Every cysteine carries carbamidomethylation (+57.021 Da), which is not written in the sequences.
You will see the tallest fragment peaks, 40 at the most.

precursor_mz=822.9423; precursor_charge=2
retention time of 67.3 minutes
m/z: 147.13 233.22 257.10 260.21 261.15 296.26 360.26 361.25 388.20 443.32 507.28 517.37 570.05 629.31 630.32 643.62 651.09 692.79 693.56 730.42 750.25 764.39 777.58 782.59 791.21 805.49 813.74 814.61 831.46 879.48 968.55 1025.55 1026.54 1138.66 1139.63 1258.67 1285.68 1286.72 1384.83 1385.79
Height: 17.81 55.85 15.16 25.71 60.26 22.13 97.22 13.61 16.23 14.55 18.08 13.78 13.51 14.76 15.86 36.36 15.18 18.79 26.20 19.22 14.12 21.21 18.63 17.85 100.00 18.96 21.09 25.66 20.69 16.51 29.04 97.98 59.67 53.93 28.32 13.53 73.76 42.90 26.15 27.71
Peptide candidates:
* M[Oxidation]LVFLGHTNVEQIK	0.99
Chemical formula: C74H121N19O21S
Calculated monoisotopic mass: 1643.8705 Da
Error: -0.3 ppm
Share of listed intensity explained: 70%
Backbone bonds with an ion: 11 of 13
Stretches of unproven order: M1-L2, N9-V10
Peak identities: y(1) (147.13), a(2) (233.22), y(2) (260.21), b(2) (261.15), b(3) (360.26), b(3) M+1 (361.25), y(3) (388.20), b(4) (507.28), y(4) (517.37), y(10)++ (570.05), b(11)++ (629.31), y(11)++ (643.62), y(6) (730.42), p-H2O++ (813.74), y(7) (831.46), y(8) (968.55), y(9) (1025.55), y(9) M+1 (1026.54), y(10) (1138.66), y(10) M+1 (1139.63), y(11) (1285.68), y(11) M+1 (1286.72), y(12) (1384.83), b(12) (1385.79)

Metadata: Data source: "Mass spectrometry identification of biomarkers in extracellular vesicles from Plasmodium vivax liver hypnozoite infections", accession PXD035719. Plasma-derived extracellular vesicles from P. vivax-infected liver-chimeric FRG huHep mice were profiled by proteomics. Mice were uninfected, infected by mosquito bite or intravenous sporozoites, and some were treated with MMV048, tafenoquine or DMSO to enrich latent hypnozoites. The aim is to find parasite proteins in EVs as hypnozoite biomarkers. Sample conditions: material: plasma extracellular vesicles. Digest: trypsin. Data were collected with HCD fragmentation on Orbitrap Fusion Lumos. The fragment scans are low resolution (about ±0.5 m/z).